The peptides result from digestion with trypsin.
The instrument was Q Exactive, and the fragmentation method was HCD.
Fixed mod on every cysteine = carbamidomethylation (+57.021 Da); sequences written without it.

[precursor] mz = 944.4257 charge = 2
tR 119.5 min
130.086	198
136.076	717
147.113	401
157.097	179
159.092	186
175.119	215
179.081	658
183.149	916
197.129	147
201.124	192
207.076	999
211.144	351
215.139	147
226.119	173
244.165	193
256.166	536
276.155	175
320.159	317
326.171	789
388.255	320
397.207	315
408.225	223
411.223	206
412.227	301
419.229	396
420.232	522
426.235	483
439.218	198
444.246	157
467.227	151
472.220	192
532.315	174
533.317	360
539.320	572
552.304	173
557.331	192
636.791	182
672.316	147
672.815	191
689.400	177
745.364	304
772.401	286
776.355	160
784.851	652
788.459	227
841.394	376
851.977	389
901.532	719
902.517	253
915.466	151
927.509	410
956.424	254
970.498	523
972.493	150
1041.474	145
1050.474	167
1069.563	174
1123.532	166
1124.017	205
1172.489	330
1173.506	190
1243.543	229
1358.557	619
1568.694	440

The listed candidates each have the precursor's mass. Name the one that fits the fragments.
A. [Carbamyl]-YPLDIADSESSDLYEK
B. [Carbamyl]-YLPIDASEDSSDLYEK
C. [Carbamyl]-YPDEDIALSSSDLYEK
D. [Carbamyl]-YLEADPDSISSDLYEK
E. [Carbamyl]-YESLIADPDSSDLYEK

[Carbamyl]-YLPIDASEDSSDLYEK, option B. How many b and y ions does each candidate match? 8 for A, 13 for B, 6 for C, 9 for D and 7 for E.

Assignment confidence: high
Assignments: y1-NH3 (130.086) | Y immonium (136.076) | y1 (147.113) | a1 (179.081) | b1 (207.076) | y2 (276.155) | b2 (320.159) | int PID (326.171) | int PIDA (397.207) | y3 (439.218) | y4 (552.304) | y14²⁺ (784.851) | y7 (841.394) | y8 (956.424) | y10 (1172.489) | y11 (1243.543) | y12 (1358.557) | y14 (1568.694)